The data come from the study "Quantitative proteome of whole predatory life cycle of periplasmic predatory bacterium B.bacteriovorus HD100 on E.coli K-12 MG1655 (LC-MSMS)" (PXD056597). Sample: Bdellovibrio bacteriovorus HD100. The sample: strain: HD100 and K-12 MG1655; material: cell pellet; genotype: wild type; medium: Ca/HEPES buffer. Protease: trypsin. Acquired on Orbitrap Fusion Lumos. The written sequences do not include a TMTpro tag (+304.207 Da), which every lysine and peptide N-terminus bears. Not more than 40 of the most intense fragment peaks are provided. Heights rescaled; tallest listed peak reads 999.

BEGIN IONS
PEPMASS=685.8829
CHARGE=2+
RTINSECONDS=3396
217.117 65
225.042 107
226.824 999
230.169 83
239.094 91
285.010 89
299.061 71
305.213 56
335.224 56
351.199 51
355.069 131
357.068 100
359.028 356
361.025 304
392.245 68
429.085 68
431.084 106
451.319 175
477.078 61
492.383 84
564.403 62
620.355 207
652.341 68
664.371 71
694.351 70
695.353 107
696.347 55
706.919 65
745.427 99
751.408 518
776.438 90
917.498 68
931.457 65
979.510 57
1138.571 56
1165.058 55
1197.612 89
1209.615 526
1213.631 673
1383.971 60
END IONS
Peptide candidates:
#1 SIDVGYTVGR (high, 90%)
Mods: only the fixed ones
Elemental formula: C54[13C]7H100N14[15N]2O19
Monoisotopic mass: 1369.7526 Da
Precursor mass error: -1.0 ppm
Intensity explained: 17%
Bonds covered: 4 of 9
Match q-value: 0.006
Protein match: Putative transposase (Bd2415, Q6MKH6)
Protein positions: 297-306
Organism: Bdellovibrio bacteriovorus
Neutral mass: 1369.751 Da
Residues the ladder does not order: I2-D3, Y6-R10
Ion assignments: y6 (652.341); y7 (751.408); y9 (979.510); b1 (392.245); b3 (620.355); b5 (776.438); tag ion (305.213)